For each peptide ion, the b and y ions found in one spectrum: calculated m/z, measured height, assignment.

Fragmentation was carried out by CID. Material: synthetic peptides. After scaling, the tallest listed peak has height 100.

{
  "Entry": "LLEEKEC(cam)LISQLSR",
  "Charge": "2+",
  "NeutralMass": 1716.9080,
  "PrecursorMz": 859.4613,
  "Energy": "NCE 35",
  "x": [262.15, 356.22, 375.24, 451.72, 485.26, 503.29, 508.26, 553.29, 590.33, 608.32, 613.36, 617.33, 672.35, 681.86, 703.41, 728.89, 742.40, 746.38, 772.41, 802.92, 816.49, 902.43, 976.52, 1015.51, 1105.57, 1128.60, 1215.63, 1233.66, 1343.69, 1362.70, 1456.77, 1491.75, 1543.80, 1604.83],
  "h": [5, 5, 11, 1, 13, 16, 1, 1, 100, 1, 7, 28, 1, 40, 42, 5, 23, 42, 2, 16, 26, 13, 70, 17, 99, 40, 9, 26, 7, 11, 9, 6, 6, 1],
  "label": ["y2", "b3", "y3", "b7²⁺", "b4", "y4", "b8²⁺", "y9²⁺", "y5", "b10²⁺", "b5", "y10²⁺", "b11²⁺", "y11²⁺", "y6", "b12²⁺", "b6", "y12²⁺", "b13²⁺", "y13²⁺", "y7", "b7", "y8", "b8", "y9", "b9", "b10", "y10", "b11", "y11", "b12", "y12", "b13", "y13"]
}

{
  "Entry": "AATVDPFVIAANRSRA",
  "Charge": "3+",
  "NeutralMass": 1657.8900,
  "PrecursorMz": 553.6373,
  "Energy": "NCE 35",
  "x": [167.10, 244.13, 245.15, 246.16, 302.17, 333.19, 337.69, 343.20, 373.21, 429.75, 458.22, 479.28, 552.82, 555.28, 601.34, 603.33, 658.86, 663.86, 674.37, 702.35, 707.38, 708.39, 745.41, 758.92, 785.43, 794.43, 801.41, 858.49, 914.50, 957.56, 985.54, 1056.57, 1170.62, 1201.68],
  "h": [1, 3, 1, 1, 1, 1, 1, 3, 1, 3, 4, 23, 1, 1, 38, 3, 79, 3, 2, 1, 4, 24, 2, 100, 24, 3, 2, 1, 1, 1, 1, 1, 1, 1],
  "label": ["y3²⁺", "b3", "y4²⁺", "y2", "y5²⁺", "y3", "y6²⁺", "b4", "y7²⁺", "y8²⁺", "b5", "y9²⁺", "y10²⁺", "b6", "y11²⁺", "y5", "y12²⁺", "b13²⁺", "y6", "b7", "b14²⁺", "y13²⁺", "y7", "y14²⁺", "b15²⁺", "y15²⁺", "b8", "y8", "b9", "y9", "b10", "b11", "b12", "y11"]
}

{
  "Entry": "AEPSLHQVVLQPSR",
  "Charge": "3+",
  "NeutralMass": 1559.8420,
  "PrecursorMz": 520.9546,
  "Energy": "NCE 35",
  "x": [175.12, 180.11, 201.09, 244.13, 262.15, 298.14, 300.68, 350.21, 359.20, 382.19, 385.17, 431.72, 463.77, 481.26, 487.26, 498.26, 532.30, 537.80, 588.85, 600.35, 601.83, 632.36, 635.31, 650.36, 680.89, 699.41, 745.41, 763.37, 798.48, 862.44, 926.54, 961.51, 1063.60, 1074.59, 1202.65],
  "h": [1, 1, 8, 1, 1, 1, 1, 1, 4, 1, 1, 2, 1, 6, 3, 1, 1, 3, 1, 4, 4, 1, 1, 1, 100, 2, 1, 1, 1, 1, 1, 1, 1, 1, 1],
  "label": ["y1", "y3²⁺", "b2", "y4²⁺", "y2", "b3", "y5²⁺", "y6²⁺", "y3", "b7²⁺", "b4", "b8²⁺", "y8²⁺", "b9²⁺", "y4", "b5", "y9²⁺", "b10²⁺", "y10²⁺", "y5", "b11²⁺", "y11²⁺", "b6", "b12²⁺", "y12²⁺", "y6", "y13²⁺", "b7", "y7", "b8", "y8", "b9", "y9", "b10", "b11"]
}

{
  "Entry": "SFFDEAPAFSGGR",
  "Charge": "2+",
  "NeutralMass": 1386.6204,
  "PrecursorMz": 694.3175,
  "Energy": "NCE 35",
  "x": [232.14, 235.11, 289.16, 346.18, 376.19, 381.70, 382.18, 446.22, 497.20, 503.73, 523.26, 577.27, 594.30, 626.25, 650.80, 691.35, 697.28, 762.39, 794.34, 865.37, 891.43, 1006.46, 1012.44, 1099.47, 1153.53, 1156.49, 1213.52],
  "h": [1, 12, 8, 2, 32, 1, 10, 1, 18, 1, 20, 74, 9, 36, 2, 2, 2, 100, 4, 11, 33, 46, 29, 9, 28, 2, 2],
  "label": ["y2", "b2", "y3", "y7²⁺", "y4", "y8²⁺", "b3", "y9²⁺", "b4", "y10²⁺", "y5", "y11²⁺", "y6", "b5", "y12²⁺", "y7", "b6", "y8", "b7", "b8", "y9", "y10", "b9", "b10", "y11", "b11", "b12"]
}

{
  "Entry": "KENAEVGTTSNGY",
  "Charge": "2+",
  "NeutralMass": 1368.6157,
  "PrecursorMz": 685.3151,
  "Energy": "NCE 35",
  "x": [239.10, 258.14, 336.17, 353.15, 372.19, 415.21, 440.18, 443.22, 509.25, 541.23, 566.27, 572.27, 594.78, 642.27, 671.34, 699.29, 728.36, 798.36, 829.41, 927.41, 930.45, 998.44, 1017.48, 1112.49, 1131.53, 1188.55, 1241.53],
  "h": [3, 2, 2, 5, 3, 1, 7, 11, 1, 23, 7, 47, 72, 18, 100, 48, 11, 43, 39, 14, 23, 4, 12, 2, 10, 3, 1],
  "label": ["y2", "b2", "b6²⁺", "y3", "b3", "b8²⁺", "y4", "b4", "b10²⁺", "y5", "b11²⁺", "b5", "b12²⁺", "y6", "b6", "y7", "b7", "y8", "b8", "y9", "b9", "y10", "b10", "y11", "b11", "b12", "y12"]
}

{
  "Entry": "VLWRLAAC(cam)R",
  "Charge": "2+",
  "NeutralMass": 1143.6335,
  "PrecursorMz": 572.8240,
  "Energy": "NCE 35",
  "x": [175.12, 213.16, 239.12, 278.17, 335.15, 370.23, 373.71, 399.24, 405.75, 406.19, 466.75, 477.22, 523.29, 555.34, 590.31, 668.42, 739.46, 746.41, 810.50, 932.49, 970.53],
  "h": [18, 9, 1, 1, 13, 2, 8, 5, 1, 31, 28, 54, 7, 74, 100, 13, 37, 2, 43, 3, 43],
  "label": ["y1", "b2", "y4²⁺", "b4²⁺", "y2", "b6²⁺", "y6²⁺", "b3", "b7²⁺", "y3", "y7²⁺", "y4", "y8²⁺", "b4", "y5", "b5", "b6", "y6", "b7", "y7", "b8"]
}

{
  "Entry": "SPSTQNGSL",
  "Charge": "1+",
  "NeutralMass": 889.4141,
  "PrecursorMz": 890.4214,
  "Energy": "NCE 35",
  "x": [272.12, 276.16, 373.17, 390.20, 501.23, 518.26, 615.27, 619.30, 672.29, 706.34, 759.33, 803.39],
  "h": [3, 1, 10, 18, 95, 46, 94, 79, 37, 100, 74, 21],
  "label": ["b3", "y3", "b4", "y4", "b5", "y5", "b6", "y6", "b7", "y7", "b8", "y8"]
}

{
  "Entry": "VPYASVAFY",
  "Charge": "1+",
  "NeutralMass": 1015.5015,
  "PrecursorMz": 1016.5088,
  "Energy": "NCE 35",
  "x": [329.15, 360.19, 400.19, 431.23, 499.26, 518.26, 586.29, 617.33, 657.32, 688.37, 820.39, 835.43, 917.44],
  "h": [4, 5, 1, 18, 1, 31, 2, 48, 4, 74, 3, 100, 9],
  "label": ["y2", "b3", "y3", "b4", "y4", "b5", "y5", "b6", "y6", "b7", "y7", "b8", "y8"]
}

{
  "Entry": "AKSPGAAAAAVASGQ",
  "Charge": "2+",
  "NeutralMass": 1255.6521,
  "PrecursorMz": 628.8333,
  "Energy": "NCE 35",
  "x": [200.14, 204.10, 287.17, 291.13, 292.16, 362.17, 363.20, 384.22, 398.72, 441.25, 461.24, 483.77, 512.28, 527.29, 532.27, 555.80, 583.32, 593.31, 603.31, 654.36, 674.35, 725.39, 745.38, 796.43, 816.42, 873.44, 895.50, 966.54, 970.50, 1053.57, 1057.53, 1110.59],
  "h": [7, 12, 12, 23, 2, 38, 5, 4, 1, 2, 28, 3, 12, 5, 31, 7, 19, 3, 25, 25, 15, 34, 16, 40, 2, 2, 100, 64, 44, 33, 26, 37],
  "label": ["b2", "y2", "b3", "y3", "b7²⁺", "y4", "b9²⁺", "b4", "b10²⁺", "b5", "y5", "b12²⁺", "b6", "b13²⁺", "y6", "b14²⁺", "b7", "y14²⁺", "y7", "b8", "y8", "b9", "y9", "b10", "y10", "y11", "b11", "b12", "y12", "b13", "y13", "b14"]
}

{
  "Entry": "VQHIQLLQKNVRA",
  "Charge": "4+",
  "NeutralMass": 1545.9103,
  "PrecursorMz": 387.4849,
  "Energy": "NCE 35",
  "x": [173.12, 183.10, 196.46, 228.13, 230.14, 239.15, 246.16, 276.84, 294.18, 303.67, 314.53, 345.22, 357.22, 358.21, 360.21, 363.56, 365.19, 394.92, 401.57, 414.76, 416.76, 434.59, 440.60, 459.27, 471.30, 480.78, 483.29, 535.33, 544.83, 587.36, 591.87, 606.34, 651.39, 660.40, 715.42, 719.42, 724.43, 828.51, 832.50, 941.59, 960.56],
  "h": [1, 3, 1, 5, 8, 4, 6, 2, 9, 12, 5, 19, 5, 30, 8, 16, 39, 12, 2, 45, 14, 1, 98, 46, 77, 9, 100, 35, 7, 12, 29, 9, 1, 3, 6, 7, 1, 1, 4, 1, 2],
  "label": ["y3²⁺", "b3²⁺", "y5³⁺", "b2", "y4²⁺", "y6³⁺", "y2", "y7³⁺", "y5²⁺", "b5²⁺", "y8³⁺", "y3", "y9³⁺", "y6²⁺", "b6²⁺", "b9³⁺", "b3", "y10³⁺", "b10³⁺", "y7²⁺", "b7²⁺", "b11³⁺", "y11³⁺", "y4", "y8²⁺", "b8²⁺", "y12³⁺", "y9²⁺", "b9²⁺", "y5", "y10²⁺", "b5", "b11²⁺", "y11²⁺", "y6", "b6", "y12²⁺", "y7", "b7", "y8", "b8"]
}

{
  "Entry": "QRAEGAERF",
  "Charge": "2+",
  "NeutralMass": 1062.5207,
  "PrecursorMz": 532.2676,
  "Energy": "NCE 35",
  "x": [166.09, 243.13, 285.17, 322.19, 354.67, 356.20, 371.68, 390.19, 449.73, 468.24, 485.25, 522.27, 542.27, 579.29, 613.31, 708.33, 742.35, 779.37, 898.45, 935.47],
  "h": [5, 1, 11, 58, 1, 6, 2, 2, 100, 19, 52, 3, 4, 74, 13, 11, 52, 47, 1, 1],
  "label": ["y1", "b4²⁺", "b2", "y2", "y6²⁺", "b3", "b7²⁺", "y7²⁺", "b8²⁺", "y8²⁺", "b4", "y4", "b5", "y5", "b6", "y6", "b7", "y7", "b8", "y8"]
}

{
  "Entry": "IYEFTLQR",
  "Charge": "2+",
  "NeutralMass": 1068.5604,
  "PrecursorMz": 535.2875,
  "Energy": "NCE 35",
  "x": [175.12, 259.16, 277.15, 303.18, 397.21, 406.20, 416.26, 478.75, 517.31, 553.27, 654.31, 664.38, 767.40, 793.42, 895.46, 956.48],
  "h": [2, 1, 33, 7, 1, 17, 10, 6, 19, 5, 4, 41, 4, 100, 4, 9],
  "label": ["y1", "y4²⁺", "b2", "y2", "y6²⁺", "b3", "y3", "y7²⁺", "y4", "b4", "b5", "y5", "b6", "y6", "b7", "y7"]
}